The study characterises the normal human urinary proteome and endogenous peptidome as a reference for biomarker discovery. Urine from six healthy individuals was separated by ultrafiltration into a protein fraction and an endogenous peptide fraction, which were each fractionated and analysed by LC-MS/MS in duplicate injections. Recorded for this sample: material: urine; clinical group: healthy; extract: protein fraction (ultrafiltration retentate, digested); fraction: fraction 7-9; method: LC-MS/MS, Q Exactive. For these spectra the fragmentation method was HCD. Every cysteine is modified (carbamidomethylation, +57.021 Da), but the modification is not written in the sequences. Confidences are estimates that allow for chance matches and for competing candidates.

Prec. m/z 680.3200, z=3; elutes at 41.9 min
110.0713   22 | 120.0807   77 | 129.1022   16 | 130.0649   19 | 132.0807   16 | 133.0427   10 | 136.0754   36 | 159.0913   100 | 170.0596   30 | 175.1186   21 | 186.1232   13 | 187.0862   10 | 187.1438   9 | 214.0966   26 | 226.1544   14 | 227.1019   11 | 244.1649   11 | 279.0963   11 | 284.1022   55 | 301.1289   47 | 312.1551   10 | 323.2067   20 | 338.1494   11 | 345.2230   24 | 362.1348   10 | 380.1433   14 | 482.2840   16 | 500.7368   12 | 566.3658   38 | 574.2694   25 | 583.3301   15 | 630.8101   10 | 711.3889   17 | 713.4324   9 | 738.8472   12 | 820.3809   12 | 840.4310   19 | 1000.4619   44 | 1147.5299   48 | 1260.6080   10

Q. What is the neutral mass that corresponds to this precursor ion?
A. The calculation (m/z − 1.00728) × 3 returns 2037.938 Da.

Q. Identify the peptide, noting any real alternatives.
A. WNVYDTLFCEQTHGLR (99%)

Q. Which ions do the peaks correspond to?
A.
- Imm-H, 110.0713
- Imm-F, 120.0807
- Imm-C(cam), 133.0427
- Imm-Y, 136.0754
- Imm-W, 159.0913
- y1, 175.1186
- YD internal, 279.0963
- b2-NH3, 284.1022
- b2, 301.1289
- y3, 345.2230
- YDT-H2O internal, 362.1348
- YDT internal, 380.1433
- y4, 482.2840
- y8++, 500.7368
- y9++, 574.2694
- y5, 583.3301
- y10++, 630.8101
- y6, 711.3889
- y12++, 738.8472
- y13++, 820.3809
- y7, 840.4310
- y8, 1000.4619
- y9, 1147.5299
- y10, 1260.6080